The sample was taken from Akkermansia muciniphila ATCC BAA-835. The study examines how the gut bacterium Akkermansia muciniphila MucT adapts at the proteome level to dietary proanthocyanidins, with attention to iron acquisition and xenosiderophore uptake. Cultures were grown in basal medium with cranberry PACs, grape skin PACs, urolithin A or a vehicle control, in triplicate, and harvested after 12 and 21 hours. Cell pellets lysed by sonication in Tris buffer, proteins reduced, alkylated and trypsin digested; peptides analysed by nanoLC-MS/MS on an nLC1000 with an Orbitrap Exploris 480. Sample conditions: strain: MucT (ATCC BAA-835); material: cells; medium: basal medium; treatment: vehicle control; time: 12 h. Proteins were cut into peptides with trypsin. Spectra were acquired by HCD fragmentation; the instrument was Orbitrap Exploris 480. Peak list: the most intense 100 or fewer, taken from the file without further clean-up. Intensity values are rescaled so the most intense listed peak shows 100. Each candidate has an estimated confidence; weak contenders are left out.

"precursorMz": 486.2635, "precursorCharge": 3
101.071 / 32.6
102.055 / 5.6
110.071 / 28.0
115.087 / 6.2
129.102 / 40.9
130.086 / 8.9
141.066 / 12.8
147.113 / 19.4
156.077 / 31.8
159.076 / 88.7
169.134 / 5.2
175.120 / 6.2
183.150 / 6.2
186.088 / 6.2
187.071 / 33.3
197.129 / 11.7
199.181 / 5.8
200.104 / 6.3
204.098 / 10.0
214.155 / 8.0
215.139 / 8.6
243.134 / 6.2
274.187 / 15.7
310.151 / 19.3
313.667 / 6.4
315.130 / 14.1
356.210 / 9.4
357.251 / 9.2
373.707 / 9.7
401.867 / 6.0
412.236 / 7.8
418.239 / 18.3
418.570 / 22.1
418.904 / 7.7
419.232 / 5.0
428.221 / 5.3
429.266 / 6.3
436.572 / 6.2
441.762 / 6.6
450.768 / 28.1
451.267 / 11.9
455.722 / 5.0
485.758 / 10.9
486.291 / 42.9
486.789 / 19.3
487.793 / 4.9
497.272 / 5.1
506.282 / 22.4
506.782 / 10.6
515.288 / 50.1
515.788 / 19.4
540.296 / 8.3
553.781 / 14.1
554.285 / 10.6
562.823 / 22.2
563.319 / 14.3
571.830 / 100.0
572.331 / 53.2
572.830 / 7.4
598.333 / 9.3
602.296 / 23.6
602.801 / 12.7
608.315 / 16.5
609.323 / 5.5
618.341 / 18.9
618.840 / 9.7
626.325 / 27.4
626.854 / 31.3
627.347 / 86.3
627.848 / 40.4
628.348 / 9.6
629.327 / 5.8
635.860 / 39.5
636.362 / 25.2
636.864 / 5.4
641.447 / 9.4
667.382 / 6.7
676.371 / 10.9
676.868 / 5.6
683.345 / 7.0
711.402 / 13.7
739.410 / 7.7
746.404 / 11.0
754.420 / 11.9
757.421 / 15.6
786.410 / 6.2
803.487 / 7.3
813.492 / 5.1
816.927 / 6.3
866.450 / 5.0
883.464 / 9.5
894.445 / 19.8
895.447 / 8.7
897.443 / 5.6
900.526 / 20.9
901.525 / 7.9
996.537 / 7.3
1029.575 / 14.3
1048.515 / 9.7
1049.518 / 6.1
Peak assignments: 147.113: y1, 357.251: y3, 641.447: y5, 813.492: y7, 900.526: y8, 450.768: y8^2, 1029.575: y9, 515.288: y9^2, 571.830: y10^2, 635.860: y11^2, 187.071: b2, 315.130: b3, 129.102: y1-18, 130.086: y1-17, 441.762: y8-18^2, 506.282: y9-18^2, 562.823: y10-18^2, 626.854: y11-18^2, 627.347: y11-17^2, 159.076: a2, 200.104: internal-AQ, 215.139: internal-LE-28, 243.134: internal-LE, 101.071: immonium Q, 102.055: immonium E, 451.267: y8^2 iso1, 506.782: y9-18^2 iso1, 515.788: y9^2 iso1, 572.331: y10^2 iso1, 572.830: y10^2 iso2, 627.848: y11-17^2 iso1, 628.348: y11-17^2 iso2, 636.362: y11^2 iso1, 636.864: y11^2 iso2, 901.525: y8 iso1
Top candidate: DAQLESGDRKPIK
Probability correct: 99%
Other contenders: nothing close
Error: +0.4 ppm; Matched intensity: 55%; Bonds covered: 8 of 12; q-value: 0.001; Protein: Small ribosomal subunit protein uS19 (rpsS, B2UMT6); Position in protein: 20-32; Protein's organism: Akkermansia muciniphila; Neutral mass: 1455.769 Da; Peptide ends: one end was not made by the enzyme; Order not fixed by the main ion series: D1-A2, G7-D8, R9-K10, P11-I12